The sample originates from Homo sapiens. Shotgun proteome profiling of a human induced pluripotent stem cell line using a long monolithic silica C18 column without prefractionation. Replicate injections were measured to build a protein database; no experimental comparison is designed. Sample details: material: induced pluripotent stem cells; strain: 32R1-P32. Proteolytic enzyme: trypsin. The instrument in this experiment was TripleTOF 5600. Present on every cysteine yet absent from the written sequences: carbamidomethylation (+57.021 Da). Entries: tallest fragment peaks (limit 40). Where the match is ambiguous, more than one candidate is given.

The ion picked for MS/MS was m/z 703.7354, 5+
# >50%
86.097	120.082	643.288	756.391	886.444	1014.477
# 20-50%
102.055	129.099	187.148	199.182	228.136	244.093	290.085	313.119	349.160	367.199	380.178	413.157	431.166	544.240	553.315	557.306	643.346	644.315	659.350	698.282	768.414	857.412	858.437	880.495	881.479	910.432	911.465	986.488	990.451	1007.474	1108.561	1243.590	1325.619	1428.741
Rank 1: VREEEIEELDTLLSNFCELSTPGGVENSYGK (uncertain)
Precursor neutral mass: 3513.641 Da
Fragment annotation: imm. L/I = 86.097, imm. E = 102.055, imm. F = 120.082, y6++ = 349.160, y3 = 367.199, internal REEE = 544.240, b6 = 756.391, y9 = 910.432, a8 = 986.488, y10-NH3 = 990.451, y10 = 1007.474, b8 = 1014.477, b11-H2O = 1325.619